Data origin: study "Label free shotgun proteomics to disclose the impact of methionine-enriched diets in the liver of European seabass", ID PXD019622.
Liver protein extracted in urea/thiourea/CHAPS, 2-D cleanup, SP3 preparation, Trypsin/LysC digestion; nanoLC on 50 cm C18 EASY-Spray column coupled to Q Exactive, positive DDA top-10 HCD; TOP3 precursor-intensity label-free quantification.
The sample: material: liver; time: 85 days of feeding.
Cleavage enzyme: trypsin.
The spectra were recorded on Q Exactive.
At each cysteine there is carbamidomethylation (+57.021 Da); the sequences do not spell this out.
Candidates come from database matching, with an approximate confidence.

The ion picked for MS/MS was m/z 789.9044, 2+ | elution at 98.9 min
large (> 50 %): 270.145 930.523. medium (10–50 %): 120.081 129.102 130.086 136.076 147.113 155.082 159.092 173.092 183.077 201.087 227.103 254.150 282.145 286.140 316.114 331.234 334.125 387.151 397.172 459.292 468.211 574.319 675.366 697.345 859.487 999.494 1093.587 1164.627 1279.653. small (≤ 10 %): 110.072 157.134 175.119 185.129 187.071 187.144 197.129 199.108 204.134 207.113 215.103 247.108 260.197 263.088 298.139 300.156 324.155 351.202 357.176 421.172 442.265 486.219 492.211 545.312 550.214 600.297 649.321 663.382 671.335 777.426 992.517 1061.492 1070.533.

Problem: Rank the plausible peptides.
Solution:
1. EAVDAYAALTDQALK - 0.99

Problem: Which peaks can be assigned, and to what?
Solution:
129.10	y(1)-H2O
130.09	y(1)-NH3
136.08	imm(Y)
147.11	y(1)
157.13	internal-AL-CO
173.09	a(2)
183.08	b(2)-H2O
185.13	internal-AL
187.07	internal-DA
201.09	b(2)
215.10	internal-VD
260.20	y(2)
282.15	b(3)-H2O
286.14	internal-AVD
300.16	b(3)
331.23	y(3)
357.18	internal-AVDA
397.17	b(4)-H2O
421.17	internal-DAYA
442.27	y(4)-NH3
459.29	y(4)
468.21	b(5)-H2O
486.22	b(5)
574.32	y(5)
675.37	y(6)
859.49	y(8)
930.52	y(9)
1093.59	y(10)
1164.63	y(11)
1279.65	y(12)

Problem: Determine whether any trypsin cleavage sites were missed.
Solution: No, none.

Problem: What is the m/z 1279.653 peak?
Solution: m/z 1279.653 corresponds to y(12), i.e. the last 12 residues (DAYAALTDQALK), charge 1+.